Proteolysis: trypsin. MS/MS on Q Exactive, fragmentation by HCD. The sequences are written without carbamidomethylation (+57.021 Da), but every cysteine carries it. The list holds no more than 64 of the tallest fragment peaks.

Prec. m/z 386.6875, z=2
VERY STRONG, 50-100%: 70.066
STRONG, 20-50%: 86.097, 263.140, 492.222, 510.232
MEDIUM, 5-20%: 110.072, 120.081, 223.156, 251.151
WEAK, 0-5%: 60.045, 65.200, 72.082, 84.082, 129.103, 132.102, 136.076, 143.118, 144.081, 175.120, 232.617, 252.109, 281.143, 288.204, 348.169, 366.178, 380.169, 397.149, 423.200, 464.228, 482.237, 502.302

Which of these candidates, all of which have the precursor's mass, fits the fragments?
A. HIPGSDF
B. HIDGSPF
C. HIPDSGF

Option B: HIDGSPF.

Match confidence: highly likely
Annotated peaks:
imm. S: 60.05
imm. P: 70.07
imm. L/I: 86.10
imm. H: 110.07
imm. F: 120.08
a2: 223.16
b2: 251.15
y2: 263.14
b3-H2O: 348.17
b3: 366.18
b4: 423.20
a5: 482.24
b5-H2O: 492.22
b5: 510.23